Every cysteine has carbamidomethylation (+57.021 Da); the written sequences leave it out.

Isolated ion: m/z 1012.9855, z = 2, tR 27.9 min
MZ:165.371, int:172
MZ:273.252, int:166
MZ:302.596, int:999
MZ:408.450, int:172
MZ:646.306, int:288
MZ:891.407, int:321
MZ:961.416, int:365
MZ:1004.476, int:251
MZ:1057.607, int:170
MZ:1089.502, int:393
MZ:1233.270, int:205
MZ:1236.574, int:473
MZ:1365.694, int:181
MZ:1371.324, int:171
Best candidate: MLSEAEKFKAEDEAEAAR
Confidence in the match: about even, 60%
Measured neutral mass: 2023.956 Da
Ions assigned: 646.306: y6, 961.416: y9 +AED, 1089.502: y10 +K, 1236.574: y11 +F, 1004.476: precursor-NH3²⁺

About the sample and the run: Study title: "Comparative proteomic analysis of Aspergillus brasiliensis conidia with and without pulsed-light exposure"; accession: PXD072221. The biological material was derived from Aspergillus brasiliensis CBS 101740. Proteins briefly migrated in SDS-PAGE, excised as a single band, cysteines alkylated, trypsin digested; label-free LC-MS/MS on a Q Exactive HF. Recorded for this sample: strain: CBS 101740; material: conidia; treatment: untreated control; dose: 0 J/cm2. Digest: trypsin. Source instrument: Q Exactive HF.